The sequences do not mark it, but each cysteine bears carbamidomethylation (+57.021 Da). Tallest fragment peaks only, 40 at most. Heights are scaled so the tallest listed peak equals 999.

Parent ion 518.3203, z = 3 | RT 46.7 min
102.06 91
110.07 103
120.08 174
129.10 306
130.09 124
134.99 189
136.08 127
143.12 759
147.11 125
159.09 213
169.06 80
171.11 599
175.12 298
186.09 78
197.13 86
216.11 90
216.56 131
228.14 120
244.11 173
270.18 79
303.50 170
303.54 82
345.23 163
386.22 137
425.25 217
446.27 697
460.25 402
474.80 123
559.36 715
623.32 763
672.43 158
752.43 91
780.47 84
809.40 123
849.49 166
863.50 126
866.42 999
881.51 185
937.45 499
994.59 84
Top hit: AVVKPVEGTILTVAR
Posterior probability: 0.99
Monoisotopic mass: 1551.9348 Da | Matched intensity: 39% | Cleavages seen: 8 of 14 | Stretches of unproven order: A1-V2, K4-G8, V13-A14
Fragment ions:
102.06: imm(E)
143.12: a2
171.11: b2
175.12: y1
270.18: b3
345.23: y3
446.27: y4
559.36: y5
780.47: b8
863.50: b9-H2O
881.51: b9
994.59: b10

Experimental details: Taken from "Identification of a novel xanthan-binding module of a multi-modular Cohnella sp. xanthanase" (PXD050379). The sample material stems from Cohnella sp. Sample details: strain: 56 VKM B-36720; genome: JAZDQE000000000; material: culture supernatant (secretome); extract: in-gel tryptic digest. Proteolysis: trypsin. Acquisition details: instrument Q Exactive HF, fragmentation HCD.